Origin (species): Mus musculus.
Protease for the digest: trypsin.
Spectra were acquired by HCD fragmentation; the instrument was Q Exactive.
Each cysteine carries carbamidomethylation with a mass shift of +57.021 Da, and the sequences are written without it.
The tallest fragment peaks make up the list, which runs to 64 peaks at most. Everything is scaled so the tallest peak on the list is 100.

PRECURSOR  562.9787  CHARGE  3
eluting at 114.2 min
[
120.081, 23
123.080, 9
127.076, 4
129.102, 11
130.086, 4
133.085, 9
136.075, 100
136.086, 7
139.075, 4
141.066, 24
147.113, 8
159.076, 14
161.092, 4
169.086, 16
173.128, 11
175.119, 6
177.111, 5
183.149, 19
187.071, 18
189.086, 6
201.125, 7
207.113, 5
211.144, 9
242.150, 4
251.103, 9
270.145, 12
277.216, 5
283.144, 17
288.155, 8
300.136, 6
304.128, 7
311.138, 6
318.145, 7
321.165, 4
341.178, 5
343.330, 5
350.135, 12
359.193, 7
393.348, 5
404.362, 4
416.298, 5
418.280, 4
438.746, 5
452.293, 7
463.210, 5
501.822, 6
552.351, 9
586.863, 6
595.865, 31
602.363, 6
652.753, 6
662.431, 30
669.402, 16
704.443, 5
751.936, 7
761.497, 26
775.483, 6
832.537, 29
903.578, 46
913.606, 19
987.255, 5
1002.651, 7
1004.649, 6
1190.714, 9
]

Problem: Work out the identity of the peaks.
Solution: {"136.075": "immonium Y", "903.578": "y8", "595.865": "y11^2", "662.431": "y5", "832.537": "y7", "761.497": "y6", "120.081": "immonium F", "187.071": "b2", "283.144": "internal YF-CO", "669.402": "y12^2", "159.076": "a2", "270.145": "internal STV-H2O", "350.135": "b3", "173.128": "internal TV-CO", "129.102": "y1-H2O", "1190.714": "y11", "552.351": "y10^2", "147.113": "y1", "288.155": "internal STV", "1002.651": "y9", "359.193": "internal STVA", "452.293": "y8^2", "201.125": "internal TV", "311.138": "internal YF", "501.822": "y9^2", "586.863": "y11-H2O^2", "189.086": "internal ST", "416.298": "y3", "242.150": "internal VAA", "130.086": "y1-NH3", "161.092": "internal ST-CO"}

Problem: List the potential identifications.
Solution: ADYFSTVAAVVFLRK - 0.99

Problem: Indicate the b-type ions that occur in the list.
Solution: b2 and b3.

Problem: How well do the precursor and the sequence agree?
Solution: Using the theoretical m/z of 562.9786, one obtains an error of +0.1 ppm.

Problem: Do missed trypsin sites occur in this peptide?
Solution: Number missed: 1, directly after R14.

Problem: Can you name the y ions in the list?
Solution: y1, y3, y5, y6, y7, y8, y9, y10, y11 and y12.